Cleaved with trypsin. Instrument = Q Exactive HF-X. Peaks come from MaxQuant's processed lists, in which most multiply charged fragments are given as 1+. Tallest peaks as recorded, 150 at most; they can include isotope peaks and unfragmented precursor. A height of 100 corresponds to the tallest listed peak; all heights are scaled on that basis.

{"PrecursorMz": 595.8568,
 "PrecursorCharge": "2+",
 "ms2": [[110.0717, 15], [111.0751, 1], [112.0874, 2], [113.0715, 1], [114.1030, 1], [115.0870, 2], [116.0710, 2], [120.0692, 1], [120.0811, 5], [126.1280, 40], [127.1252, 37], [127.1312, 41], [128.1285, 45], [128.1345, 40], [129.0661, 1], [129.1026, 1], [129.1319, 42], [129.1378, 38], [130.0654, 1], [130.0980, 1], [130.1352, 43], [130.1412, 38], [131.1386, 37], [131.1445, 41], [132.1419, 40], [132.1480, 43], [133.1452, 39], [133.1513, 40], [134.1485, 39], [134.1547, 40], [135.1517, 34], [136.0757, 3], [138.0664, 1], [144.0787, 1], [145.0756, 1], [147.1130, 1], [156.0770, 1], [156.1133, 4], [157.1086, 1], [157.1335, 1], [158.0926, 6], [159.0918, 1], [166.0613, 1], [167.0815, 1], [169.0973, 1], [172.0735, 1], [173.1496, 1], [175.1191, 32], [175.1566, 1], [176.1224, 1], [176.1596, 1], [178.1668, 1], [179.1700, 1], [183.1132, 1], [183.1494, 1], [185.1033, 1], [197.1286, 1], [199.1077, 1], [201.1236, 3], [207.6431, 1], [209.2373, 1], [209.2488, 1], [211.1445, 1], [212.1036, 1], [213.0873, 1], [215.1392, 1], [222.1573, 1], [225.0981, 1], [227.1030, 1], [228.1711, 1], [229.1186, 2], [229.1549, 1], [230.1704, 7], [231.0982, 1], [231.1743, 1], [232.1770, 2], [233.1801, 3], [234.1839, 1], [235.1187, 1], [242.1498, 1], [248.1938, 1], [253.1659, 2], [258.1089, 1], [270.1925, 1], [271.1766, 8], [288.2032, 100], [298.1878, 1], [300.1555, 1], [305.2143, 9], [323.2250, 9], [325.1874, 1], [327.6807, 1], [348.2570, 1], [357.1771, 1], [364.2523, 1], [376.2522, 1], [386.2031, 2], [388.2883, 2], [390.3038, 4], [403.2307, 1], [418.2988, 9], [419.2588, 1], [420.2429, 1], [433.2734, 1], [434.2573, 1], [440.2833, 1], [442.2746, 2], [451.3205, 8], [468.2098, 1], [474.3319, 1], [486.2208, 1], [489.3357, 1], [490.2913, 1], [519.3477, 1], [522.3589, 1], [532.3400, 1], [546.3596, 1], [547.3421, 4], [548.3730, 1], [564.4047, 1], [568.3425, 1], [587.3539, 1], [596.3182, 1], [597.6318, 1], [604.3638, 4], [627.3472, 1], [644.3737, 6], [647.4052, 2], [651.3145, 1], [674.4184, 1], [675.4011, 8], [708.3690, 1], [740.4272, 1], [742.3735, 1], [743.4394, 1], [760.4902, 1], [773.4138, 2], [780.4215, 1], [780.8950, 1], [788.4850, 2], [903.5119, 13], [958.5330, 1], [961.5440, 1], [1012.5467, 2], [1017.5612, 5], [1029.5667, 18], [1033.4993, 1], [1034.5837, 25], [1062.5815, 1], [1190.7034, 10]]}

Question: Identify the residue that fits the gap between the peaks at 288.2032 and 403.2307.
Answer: A residue mass of 115.0269, that of aspartate (D), matches the observed gap of 115.0275.

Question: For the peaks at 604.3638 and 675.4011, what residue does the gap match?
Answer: Peak-to-peak difference 71.0373; matches alanine (A), residue mass 71.0371.

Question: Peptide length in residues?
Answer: It has 8 residues.

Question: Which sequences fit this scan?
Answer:
#1 (tmtpro)-IEGAIDIR, 99%

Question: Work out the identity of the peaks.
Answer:
  112.0874 immonium R-NH3
  126.1280 reporter ion
  127.1252 reporter ion
  127.1312 reporter ion
  128.1285 reporter ion
  128.1345 reporter ion
  129.0661 int. GA
  129.1319 reporter ion
  129.1378 reporter ion
  130.1352 reporter ion
  130.1412 reporter ion
  131.1386 reporter ion
  131.1445 reporter ion
  132.1419 reporter ion
  132.1480 reporter ion
  133.1452 reporter ion
  133.1513 reporter ion
  134.1485 reporter ion
  134.1547 reporter ion
  135.1517 reporter ion
  157.1086 y1-H2O
  158.0926 y1-NH3
  175.1191 y1
  176.1224 y1 M+1
  201.1236 int. ID-CO
  229.1186 int. ID
  242.1498 int. GAI
  258.1089 int. EGA
  270.1925 y2-H2O
  271.1766 y2-NH3
  288.2032 y2
  300.1555 int. AID
  305.2143 intact tag
  357.1771 int. GAID
  386.2031 y3-NH3
  390.3038 a1
  403.2307 y3
  418.2988 b1
  519.3477 a2
  547.3421 b2
  587.3539 y5
  604.3638 b3
  627.3472 y6-NH3
  644.3737 y6
  647.4052 a4
  675.4011 b4
  760.4902 a5
  773.4138 y7
  788.4850 b5
  903.5119 b6
  1190.7034 precursor

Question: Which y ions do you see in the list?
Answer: y1, y2, y3, y5, y6 and y7.

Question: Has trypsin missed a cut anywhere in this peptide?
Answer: It has none.

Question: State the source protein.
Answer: 1-phosphatidylinositol 4,5-bisphosphate phosphodiesterase gamma-1 (PLCG1, P19174), residues 69 to 76.